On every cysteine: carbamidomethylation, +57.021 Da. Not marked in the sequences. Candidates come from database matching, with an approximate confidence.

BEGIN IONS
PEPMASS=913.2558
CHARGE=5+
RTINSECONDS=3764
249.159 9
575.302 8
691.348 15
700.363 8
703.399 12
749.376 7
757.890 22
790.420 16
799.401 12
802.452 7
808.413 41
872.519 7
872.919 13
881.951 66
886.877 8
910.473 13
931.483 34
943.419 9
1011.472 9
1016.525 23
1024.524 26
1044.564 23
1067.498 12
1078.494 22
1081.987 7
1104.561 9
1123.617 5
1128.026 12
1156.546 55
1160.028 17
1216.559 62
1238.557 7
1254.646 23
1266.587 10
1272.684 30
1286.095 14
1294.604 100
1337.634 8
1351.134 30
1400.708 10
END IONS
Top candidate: IYCEETGDNKW[+31.9898]AALLDHLVGNVGIVFTNQDLNQVKDEIAK 30%
Assigned peaks: a2 249.159; y5 575.302; y6 703.399; y13-NH3^2 749.376; y13^2 757.890; y14-H2O^2 799.401; y7 802.452; y14^2 808.413; y15^2 881.951; y16^2 931.483; y18^2 1016.525; y9 1044.564; b21^2 1216.559; y11-H2O 1254.646; y11 1272.684; b23-NH3^2 1286.095; b23^2 1294.604; b24^2 1351.134

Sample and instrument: Taxon: Polytomella sp. SAG 198.80. Recorded for this sample: strain: SAG 198.80; material: cells; medium: HBP medium with butyrate (1 gC/L); time: exponential growth phase. The digesting enzyme was trypsin. Measurements were performed with Q Exactive HF as the instrument.